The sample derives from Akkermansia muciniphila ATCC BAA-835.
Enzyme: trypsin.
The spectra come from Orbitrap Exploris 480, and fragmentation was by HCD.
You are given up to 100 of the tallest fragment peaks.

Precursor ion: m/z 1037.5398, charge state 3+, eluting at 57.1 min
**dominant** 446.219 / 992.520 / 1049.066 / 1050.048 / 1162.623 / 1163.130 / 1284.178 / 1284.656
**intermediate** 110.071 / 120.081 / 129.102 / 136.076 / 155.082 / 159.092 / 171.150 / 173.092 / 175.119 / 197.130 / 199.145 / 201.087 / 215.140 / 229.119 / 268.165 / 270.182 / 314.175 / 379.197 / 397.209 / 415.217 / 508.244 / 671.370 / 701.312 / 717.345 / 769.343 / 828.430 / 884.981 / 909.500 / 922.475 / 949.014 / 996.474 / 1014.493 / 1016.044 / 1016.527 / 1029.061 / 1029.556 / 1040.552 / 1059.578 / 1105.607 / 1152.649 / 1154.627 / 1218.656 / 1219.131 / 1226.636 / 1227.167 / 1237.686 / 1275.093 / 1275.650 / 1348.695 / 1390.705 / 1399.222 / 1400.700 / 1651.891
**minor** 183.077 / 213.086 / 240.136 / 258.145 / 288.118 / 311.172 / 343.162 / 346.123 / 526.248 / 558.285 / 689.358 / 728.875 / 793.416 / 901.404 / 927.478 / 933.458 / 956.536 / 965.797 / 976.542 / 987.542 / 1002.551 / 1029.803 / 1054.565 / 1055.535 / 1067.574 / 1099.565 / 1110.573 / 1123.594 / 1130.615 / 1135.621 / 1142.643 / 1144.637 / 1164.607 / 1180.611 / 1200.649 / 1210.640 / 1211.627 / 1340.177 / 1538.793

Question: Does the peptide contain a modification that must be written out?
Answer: No, there is none to report.

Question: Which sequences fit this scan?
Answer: EALTEDQNILSQIAQDLIAIVDRDPACR 0.90

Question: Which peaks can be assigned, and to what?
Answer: 175.119 (y1), 446.219 (y4), 717.345 (y6), 558.285 (y10²⁺), 671.370 (y12²⁺), 728.875 (y13²⁺), 828.430 (y15²⁺), 884.981 (y16²⁺), 949.014 (y17²⁺), 992.520 (y18²⁺), 1049.066 (y19²⁺), 1105.607 (y20²⁺), 1162.623 (y21²⁺), 1226.636 (y22²⁺), 1284.178 (y23²⁺), 1348.695 (y24²⁺), 1399.222 (y25²⁺), 201.087 (b2), 314.175 (b3), 415.217 (b4), 901.404 (b8), 1014.493 (b9), 1275.650 (b23²⁺), 1210.640 (y11-H2O), 1211.627 (y11-NH3), 1040.552 (y19-NH3²⁺), 1340.177 (y24-NH3²⁺), 1390.705 (y25-NH3²⁺), 183.077 (b2-H2O), 397.209 (b4-H2O), 526.248 (b5-H2O), 769.343 (b7-H2O), 996.474 (b9-H2O), 173.092 (a2), 197.130 (internal-LT-H2O), 213.086 (internal-DP), 215.140 (internal-LT), 229.119 (internal-DL), 346.123 (internal-TED), 1163.130 (y21²⁺ 13C)

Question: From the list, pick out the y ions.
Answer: y1, y4, y6, y10, y12, y13, y15, y16, y17, y18, y19, y20, y21, y22, y23, y24 and y25.

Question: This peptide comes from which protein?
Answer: Serine acetyltransferase (Amuc_0527, B2UNZ5), residues 95 to 122.

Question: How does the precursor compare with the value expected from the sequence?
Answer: That is an error of +8.4 ppm, since the calculated m/z is 1037.5311.

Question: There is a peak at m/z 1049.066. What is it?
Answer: At m/z 1049.066: y19²⁺, corresponding to the last 19 residues (LSQIAQDLIAIVDRDPACR), charge 2+.